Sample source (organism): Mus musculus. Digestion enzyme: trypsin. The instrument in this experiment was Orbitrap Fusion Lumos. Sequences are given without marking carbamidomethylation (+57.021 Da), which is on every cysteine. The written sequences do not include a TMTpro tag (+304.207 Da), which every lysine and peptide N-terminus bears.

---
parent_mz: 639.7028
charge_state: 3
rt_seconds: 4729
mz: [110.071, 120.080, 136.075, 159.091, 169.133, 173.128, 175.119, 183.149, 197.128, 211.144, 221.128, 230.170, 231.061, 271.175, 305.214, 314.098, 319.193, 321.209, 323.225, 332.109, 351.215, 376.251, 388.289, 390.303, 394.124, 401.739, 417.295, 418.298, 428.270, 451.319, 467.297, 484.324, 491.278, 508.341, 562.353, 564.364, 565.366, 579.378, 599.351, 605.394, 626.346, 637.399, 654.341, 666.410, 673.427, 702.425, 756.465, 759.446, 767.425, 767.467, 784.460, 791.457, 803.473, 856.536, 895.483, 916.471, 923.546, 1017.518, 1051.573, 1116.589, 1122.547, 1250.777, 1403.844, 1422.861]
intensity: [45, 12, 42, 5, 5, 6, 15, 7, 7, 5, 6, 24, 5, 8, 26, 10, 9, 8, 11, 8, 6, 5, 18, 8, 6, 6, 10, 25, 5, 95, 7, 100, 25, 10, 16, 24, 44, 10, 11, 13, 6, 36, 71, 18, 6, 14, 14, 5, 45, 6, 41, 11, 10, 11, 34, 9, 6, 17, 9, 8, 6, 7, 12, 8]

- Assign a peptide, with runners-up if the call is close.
  - ADYLQVGVTSQK - 0.99

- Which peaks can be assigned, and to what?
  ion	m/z
imm. Y	136.075
whole tag	305.214
b(1)	376.251
y(1)	451.319
b(2)	491.278
y(2)-17	562.353
y(2)	579.378
a(3)	626.346
b(3)	654.341
y(3)	666.410
b(4)	767.425
b(5)	895.483
y(6)	923.546
b(7)	1051.573
Likely interfering peptide: IFHTVTTTDDPVIR, 3+, precursor 640.36. Ions: y(1) 175.119, y(4) 484.324, b(2) 565.366, y(5) 599.351, b(3) 702.425, b(4) 803.473, y(8) 916.471, y(9) 1017.518, y(10) 1116.589